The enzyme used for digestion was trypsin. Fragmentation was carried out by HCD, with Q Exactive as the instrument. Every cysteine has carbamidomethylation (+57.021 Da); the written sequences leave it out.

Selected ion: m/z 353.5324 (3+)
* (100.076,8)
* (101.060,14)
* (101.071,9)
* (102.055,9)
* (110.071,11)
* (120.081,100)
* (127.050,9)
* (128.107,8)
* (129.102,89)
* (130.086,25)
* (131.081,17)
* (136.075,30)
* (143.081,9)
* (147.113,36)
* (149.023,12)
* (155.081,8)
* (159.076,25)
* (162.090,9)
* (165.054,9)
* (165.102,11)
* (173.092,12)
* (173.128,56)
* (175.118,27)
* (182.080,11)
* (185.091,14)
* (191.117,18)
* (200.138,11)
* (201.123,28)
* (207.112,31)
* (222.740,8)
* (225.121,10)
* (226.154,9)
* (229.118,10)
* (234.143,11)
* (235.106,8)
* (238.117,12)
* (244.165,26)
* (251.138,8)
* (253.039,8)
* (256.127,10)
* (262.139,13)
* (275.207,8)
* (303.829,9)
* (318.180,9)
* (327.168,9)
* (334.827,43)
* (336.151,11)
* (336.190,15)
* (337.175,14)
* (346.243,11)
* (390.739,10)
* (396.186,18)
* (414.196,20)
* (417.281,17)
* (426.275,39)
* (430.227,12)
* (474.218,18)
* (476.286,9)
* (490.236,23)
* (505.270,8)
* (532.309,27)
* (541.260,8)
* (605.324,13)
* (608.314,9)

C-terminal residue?
It is lysine (K).

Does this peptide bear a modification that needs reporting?
Modifications to report: none.

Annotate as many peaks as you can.
129.102  y1-H2O
147.113  y1
532.309  y5
130.086  y1-NH3
414.196  b5
396.186  b5-H2O
417.281  y4
185.091  b2
238.117  b3-H2O
346.243  y3
256.127  b3
327.168  b4
275.207  y2

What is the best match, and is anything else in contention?
PSAASIDAAKK
ID confidence: near certain

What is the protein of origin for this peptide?
Streptavidin (P22629, Streptomyces avidinii), residues 159 to 169.